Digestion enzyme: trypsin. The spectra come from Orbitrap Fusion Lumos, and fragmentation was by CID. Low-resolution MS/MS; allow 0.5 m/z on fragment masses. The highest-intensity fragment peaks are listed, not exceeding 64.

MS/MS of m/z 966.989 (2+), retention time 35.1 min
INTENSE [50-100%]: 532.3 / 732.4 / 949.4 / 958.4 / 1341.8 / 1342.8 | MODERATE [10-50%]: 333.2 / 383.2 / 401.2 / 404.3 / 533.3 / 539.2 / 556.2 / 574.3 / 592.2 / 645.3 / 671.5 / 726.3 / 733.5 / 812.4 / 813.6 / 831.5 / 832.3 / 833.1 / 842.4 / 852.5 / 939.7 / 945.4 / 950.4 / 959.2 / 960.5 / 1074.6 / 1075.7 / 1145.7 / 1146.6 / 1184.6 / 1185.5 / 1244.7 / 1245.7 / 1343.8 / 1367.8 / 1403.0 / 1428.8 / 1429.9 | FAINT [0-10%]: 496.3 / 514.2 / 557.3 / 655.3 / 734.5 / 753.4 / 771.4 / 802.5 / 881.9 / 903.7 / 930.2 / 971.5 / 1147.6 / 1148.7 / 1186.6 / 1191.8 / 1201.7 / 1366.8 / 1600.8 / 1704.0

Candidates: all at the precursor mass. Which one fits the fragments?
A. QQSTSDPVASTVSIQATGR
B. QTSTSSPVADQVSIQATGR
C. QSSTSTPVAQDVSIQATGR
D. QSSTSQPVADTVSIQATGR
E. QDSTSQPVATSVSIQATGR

Choice B (QTSTSSPVADQVSIQATGR).

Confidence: firm
Interpreted peaks:
333.2	y3
401.2	b4-NH3
404.3	y4
532.3	y5
533.3	y5 iso1
574.3	b6-H2O
592.2	b6
645.3	y6
671.5	y13^2
732.4	y7
733.5	y7 iso1
771.4	b8-NH3
813.6	y8-H2O
831.5	y8
832.3	y8 iso1
842.4	b9-NH3
852.5	y17^2
958.4	p-H2O^2
1074.6	y10
1075.7	y10 iso1
1145.7	y11
1146.6	y11 iso1
1184.6	b12-NH3
1185.5	b12-NH3 iso1
1201.7	b12
1244.7	y12
1341.8	y13
1342.8	y13 iso1
1428.8	y14
1429.9	y14 iso1
1600.8	b16
1704.0	y17